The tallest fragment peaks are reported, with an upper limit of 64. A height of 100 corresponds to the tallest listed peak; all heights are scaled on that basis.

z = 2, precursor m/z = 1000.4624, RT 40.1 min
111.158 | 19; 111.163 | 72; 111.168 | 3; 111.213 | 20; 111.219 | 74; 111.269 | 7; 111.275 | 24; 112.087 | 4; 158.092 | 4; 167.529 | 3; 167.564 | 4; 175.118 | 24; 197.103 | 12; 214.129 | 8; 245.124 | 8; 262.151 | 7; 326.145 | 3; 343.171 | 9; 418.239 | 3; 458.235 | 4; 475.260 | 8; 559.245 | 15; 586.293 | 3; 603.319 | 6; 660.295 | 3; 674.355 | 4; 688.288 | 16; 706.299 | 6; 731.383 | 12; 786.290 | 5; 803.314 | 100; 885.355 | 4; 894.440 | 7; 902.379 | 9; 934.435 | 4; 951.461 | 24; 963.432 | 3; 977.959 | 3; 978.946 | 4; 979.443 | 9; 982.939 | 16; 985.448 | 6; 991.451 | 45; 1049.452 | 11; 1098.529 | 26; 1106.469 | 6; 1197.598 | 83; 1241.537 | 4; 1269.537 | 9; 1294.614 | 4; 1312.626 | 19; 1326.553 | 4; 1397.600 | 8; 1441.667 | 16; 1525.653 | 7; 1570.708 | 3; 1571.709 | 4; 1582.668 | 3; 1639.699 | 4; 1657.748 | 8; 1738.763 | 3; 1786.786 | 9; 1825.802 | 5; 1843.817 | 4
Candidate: GRESEEDVFGYGAQGGVSR
Match confidence: very high, 99%
Runners-up: nothing close
PTMs: none | Theoretical neutral mass: 1998.9031 Da | Share of listed intensity explained: 68% | Residues whose order the peaks leave open: G1-R2
Peak assignments: 175.118 y1 | 262.151 y2 | 418.239 y4 | 475.260 y5 | 603.319 y6 | 674.355 y7 | 731.383 y8 | 894.440 y9 | 951.461 y10 | 1098.529 y11 | 1197.598 y12 | 1312.626 y13 | 1441.667 y14 | 1570.708 y15 | 1657.748 y16 | 1786.786 y17 | 214.129 b2 | 343.171 b3 | 559.245 b5 | 688.288 b6 | 803.314 b7 | 902.379 b8 | 1049.452 b9 | 1106.469 b10 | 1269.537 b11 | 1326.553 b12 | 1397.600 b13 | 1525.653 b14 | 1582.668 b15 | 1639.699 b16 | 1738.763 b17 | 1825.802 b18 | 158.092 y1-NH3 | 245.124 y2-NH3 | 458.235 y5-NH3 | 586.293 y6-NH3 | 934.435 y10-NH3 | 1294.614 y13-H2O | 963.432 y18-NH3^2+ | 197.103 b2-NH3 | 326.145 b3-NH3 | 786.290 b7-NH3 | 885.355 b8-NH3 | 660.295 a6 | 1241.537 a11 | 991.451 precursor-H2O^2+ | 112.087 R-NH3 immonium | 1571.709 y15 13C

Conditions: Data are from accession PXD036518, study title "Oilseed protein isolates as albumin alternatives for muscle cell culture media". Recorded for this sample: organism: Brassica napus; material: rapeseed protein isolate; extract: alkaline extraction, acid precipitation, soluble at pH 7.2, ultrafiltration 3 kDa. Protease for the digest: trypsin. Setup: Orbitrap Exploris 480, HCD.